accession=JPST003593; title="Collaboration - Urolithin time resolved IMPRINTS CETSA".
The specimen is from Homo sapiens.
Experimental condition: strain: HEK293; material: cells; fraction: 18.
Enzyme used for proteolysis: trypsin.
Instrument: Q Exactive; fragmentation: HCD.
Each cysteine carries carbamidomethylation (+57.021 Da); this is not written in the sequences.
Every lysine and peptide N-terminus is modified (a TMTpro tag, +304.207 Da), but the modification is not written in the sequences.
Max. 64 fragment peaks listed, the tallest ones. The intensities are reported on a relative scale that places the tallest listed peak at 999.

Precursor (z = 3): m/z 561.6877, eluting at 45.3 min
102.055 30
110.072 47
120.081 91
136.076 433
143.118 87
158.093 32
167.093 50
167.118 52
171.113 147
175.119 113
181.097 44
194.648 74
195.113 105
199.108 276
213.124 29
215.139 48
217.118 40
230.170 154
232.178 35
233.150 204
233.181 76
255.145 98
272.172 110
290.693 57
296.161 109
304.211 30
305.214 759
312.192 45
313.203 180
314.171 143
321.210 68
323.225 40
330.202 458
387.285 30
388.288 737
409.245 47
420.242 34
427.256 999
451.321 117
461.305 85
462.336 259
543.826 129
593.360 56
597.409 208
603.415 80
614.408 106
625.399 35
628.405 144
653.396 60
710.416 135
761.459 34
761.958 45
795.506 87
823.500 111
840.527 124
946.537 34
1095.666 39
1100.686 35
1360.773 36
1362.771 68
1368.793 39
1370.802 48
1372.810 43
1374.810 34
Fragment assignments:
175.119  y1 +R
272.172  y2 +P
597.409  y5 +VII
946.537  y8 +YAD
543.826  b4++
593.360  b5++ +V
158.093  y1-NH3
255.145  y2-NH3
290.693  y5-NH3++
136.076  imm. Y
305.214  tag ion
Peptide: KYADVIIPR
ID confidence: almost certain
Elemental formula: C66[13C]14H133N15[15N]4O19 | Calculated mass: 1682.0376 Da | Mass error: +2.2 ppm | Matched intensity: 24% | Cleavages seen: 5 of 8